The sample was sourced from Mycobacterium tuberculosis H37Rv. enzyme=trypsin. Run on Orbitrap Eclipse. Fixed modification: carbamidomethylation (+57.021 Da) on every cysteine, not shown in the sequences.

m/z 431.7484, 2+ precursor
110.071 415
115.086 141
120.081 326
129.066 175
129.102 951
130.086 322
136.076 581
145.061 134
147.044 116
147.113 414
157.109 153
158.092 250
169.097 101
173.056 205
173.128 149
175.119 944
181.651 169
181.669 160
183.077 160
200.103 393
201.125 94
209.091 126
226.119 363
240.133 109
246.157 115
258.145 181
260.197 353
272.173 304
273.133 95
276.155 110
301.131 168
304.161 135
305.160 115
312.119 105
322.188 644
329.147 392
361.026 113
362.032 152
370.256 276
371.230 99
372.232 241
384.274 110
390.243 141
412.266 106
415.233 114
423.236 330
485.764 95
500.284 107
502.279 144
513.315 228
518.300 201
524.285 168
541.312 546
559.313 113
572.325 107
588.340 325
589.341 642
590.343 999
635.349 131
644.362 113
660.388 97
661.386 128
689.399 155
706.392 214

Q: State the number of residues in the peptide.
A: Residue count: 7.

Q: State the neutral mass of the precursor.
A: 861.482 Da, which is the difference m/z − 1.00728 multiplied by 2.

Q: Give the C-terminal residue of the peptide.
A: R, arginine.

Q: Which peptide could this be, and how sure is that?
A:
#1 RAIAEFR - 98%

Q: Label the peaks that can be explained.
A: imm(F) = 120.081; y1-H2O = 157.109; y1-NH3 = 158.092; y1 = 175.119; y2-NH3 = 305.160; y2 = 322.188; a4 = 384.274; b4 = 412.266; precursor-NH3++ = 423.236; a5 = 513.315; b5-NH3 = 524.285; b5 = 541.312; y5 = 635.349; y6 = 706.392

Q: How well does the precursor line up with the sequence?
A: The expected m/z is 431.7483, making the error +0.2 ppm.